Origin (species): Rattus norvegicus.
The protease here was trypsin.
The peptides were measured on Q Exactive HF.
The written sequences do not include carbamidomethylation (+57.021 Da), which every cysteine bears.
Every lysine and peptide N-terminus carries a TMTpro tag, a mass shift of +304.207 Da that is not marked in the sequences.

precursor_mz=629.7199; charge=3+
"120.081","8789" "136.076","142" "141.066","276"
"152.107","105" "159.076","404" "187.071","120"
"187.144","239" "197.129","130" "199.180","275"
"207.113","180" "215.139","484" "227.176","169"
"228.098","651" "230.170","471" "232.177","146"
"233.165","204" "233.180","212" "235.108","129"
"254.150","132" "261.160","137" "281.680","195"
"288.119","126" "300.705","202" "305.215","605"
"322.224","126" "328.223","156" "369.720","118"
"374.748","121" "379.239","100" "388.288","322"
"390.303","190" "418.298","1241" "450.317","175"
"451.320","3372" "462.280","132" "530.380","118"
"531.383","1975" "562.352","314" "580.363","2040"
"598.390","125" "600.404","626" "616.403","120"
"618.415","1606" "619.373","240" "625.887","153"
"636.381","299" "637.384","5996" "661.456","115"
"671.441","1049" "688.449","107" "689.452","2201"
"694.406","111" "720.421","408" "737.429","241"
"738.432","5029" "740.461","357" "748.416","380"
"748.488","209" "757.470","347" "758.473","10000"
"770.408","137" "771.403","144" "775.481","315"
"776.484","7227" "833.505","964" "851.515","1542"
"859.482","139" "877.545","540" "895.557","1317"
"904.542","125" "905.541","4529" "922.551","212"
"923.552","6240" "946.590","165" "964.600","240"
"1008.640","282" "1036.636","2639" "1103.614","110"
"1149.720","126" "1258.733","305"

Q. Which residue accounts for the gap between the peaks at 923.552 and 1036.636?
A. Difference 113.084, in line with leucine or isoleucine (L/I) (residue mass 113.084).

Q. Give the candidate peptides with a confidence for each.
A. LLSASFLLTGEK [confident]

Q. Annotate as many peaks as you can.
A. imm F at 120.081; SA-H2O internal at 141.066; SA internal at 159.076; GE internal at 187.071; LT-CO internal at 187.144; LT-H2O internal at 197.129; LL-CO internal at 199.180; SF-CO internal at 207.113; LT internal at 215.139; LL internal at 227.176; FL-CO internal at 233.165; SF internal at 235.108; FL internal at 261.160; y2-H2O++ at 281.680; TGE internal at 288.119; tag ion at 305.215; LLT internal at 328.223; y4++ at 369.720; a1 at 390.303; b1 at 418.298; y1 at 451.320; b2 at 531.383; y2-H2O at 562.352; y2 at 580.363; b3-H2O at 600.404; b3 at 618.415; y3-H2O at 619.373; y3 at 637.384; a4 at 661.456; b4-H2O at 671.441; b4 at 689.452; y4-H2O at 720.421; y4 at 738.432; a5 at 748.488; b5-H2O at 758.473; b5 at 776.484; y5-H2O at 833.505; y5 at 851.515; a6 at 895.557; b6-H2O at 905.541; b6 at 923.552; y6-H2O at 946.590; y6 at 964.600; a7 at 1008.640; b7 at 1036.636; b8 at 1149.720

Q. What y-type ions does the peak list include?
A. y1, y2, y3, y4, y5 and y6.

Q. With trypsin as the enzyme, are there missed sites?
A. Zero missed sites.

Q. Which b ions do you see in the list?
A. b1, b2, b3, b4, b5, b6, b7 and b8.